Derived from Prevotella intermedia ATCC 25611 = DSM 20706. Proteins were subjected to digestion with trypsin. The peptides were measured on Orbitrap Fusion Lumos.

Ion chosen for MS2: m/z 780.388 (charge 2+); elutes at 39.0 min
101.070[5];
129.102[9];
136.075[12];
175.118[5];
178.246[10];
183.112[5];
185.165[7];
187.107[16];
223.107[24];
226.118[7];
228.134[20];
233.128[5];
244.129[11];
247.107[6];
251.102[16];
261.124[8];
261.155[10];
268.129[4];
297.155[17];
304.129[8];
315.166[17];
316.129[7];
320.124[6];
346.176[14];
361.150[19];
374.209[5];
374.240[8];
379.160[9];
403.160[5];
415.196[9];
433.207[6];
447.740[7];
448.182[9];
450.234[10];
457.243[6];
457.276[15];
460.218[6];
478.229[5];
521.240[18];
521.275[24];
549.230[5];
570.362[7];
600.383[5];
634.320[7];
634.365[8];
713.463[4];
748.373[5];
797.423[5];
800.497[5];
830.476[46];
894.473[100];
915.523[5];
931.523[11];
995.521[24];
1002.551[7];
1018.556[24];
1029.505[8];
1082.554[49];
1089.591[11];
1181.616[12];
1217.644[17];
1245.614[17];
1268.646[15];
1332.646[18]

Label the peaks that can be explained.
261.155 = y2, 374.240 = y3, 521.275 = y4, 797.423 = y6, 894.473 = y7, 447.740 = y7^2, 995.521 = y8, 1082.554 = y9, 1245.614 = y10, 1332.646 = y11, 228.134 = b3, 315.166 = b4, 478.229 = b5, 129.102 = y1-H2O, 244.129 = y2-NH3, 457.276 = y4-CH4SO, 570.362 = y5-CH4SO, 830.476 = y7-CH4SO, 931.523 = y8-CH4SO, 1018.556 = y9-CH4SO, 1181.616 = y10-CH4SO, 1268.646 = y11-CH4SO, 297.155 = b4-H2O, 460.218 = b5-H2O, 101.070 = a2, 450.234 = a5, 187.107 = int(VS), 223.107 = int(SY-CO), 233.128 = int(PY-CO), 251.102 = int(SY), 261.124 = int(PY), 374.209 = int(PYI), 521.240 = int(PYIM[+15.9949]), 748.373 = int(PYIM[+15.9949]IN), 136.075 = imm Y

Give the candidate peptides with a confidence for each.
1) AGVSYSTPYIM[+15.9949]INK (prob. 99%)
Looks chimeric with: VIQGASSDSLLAIQR, charge 2, m/z 779.43; its peaks: 175.118 = y1, 600.383 = y5, 713.463 = y6, 800.497 = y7, 915.523 = y8, 1002.551 = y9, 1089.591 = y10, 1217.644 = y12